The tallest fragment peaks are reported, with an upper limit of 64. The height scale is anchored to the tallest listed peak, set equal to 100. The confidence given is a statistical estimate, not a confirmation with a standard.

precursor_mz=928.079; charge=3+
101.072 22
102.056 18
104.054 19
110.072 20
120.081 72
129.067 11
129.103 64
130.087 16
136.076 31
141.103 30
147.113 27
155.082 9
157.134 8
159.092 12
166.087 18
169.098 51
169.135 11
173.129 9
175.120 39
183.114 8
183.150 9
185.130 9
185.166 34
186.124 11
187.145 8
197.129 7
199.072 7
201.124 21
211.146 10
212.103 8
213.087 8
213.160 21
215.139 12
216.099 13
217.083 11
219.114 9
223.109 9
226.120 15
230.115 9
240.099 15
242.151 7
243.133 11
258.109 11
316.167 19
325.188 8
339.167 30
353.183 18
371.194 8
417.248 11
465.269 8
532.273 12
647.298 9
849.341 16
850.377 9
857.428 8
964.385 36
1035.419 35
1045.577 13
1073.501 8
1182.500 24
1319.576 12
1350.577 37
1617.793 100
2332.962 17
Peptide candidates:
- KLELEEDSEMDLPAFADSDDDLER - 90%
PTMs: none | Chemical formula: C116H180N28O49S | Monoisotopic mass: 2781.2175 Da | Explained intensity: 30% | Bonds covered: 11 of 23 | Protein match: Ribosome biogenesis protein BMS1 homolog (BMS1, Q14692) | Position in protein: 487-510 | Order not shown by the fragments: K1-D7, S8-E9, M10-D11, P13-A14, D17-D19, L22-E23
Marked peaks: 102.056: immonium E, 104.054: immonium M, 120.081: immonium F, 175.120: y1, 316.167: internal-PAF, 417.248: y3, 532.273: y4, 647.298: y5, 857.428: b7, 964.385: y8, 1035.419: y9, 1073.501: b9, 1182.500: y10, 1319.576: b11, 1350.577: y12

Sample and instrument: Taxon: Homo sapiens. The study maps chromatin-bound STAG1 (SA1) interaction partners in HCT116 cells with and without acute auxin-induced RAD21 (cohesin) degradation. SA1 immunoprecipitations from untreated, auxin-treated, control siRNA and SA1 siRNA cells, plus IgG mock pulldowns, were compared by label-free quantification in three biological replicates. Experimental condition: strain: HCT116 RAD21-mAID-mClover OsTIR1; material: chromatin-bound protein immunoprecipitate. The digest was prepared with trypsin. Spectra were acquired on Q Exactive. The software merged each recognised isotope cluster into one peak at charge 1.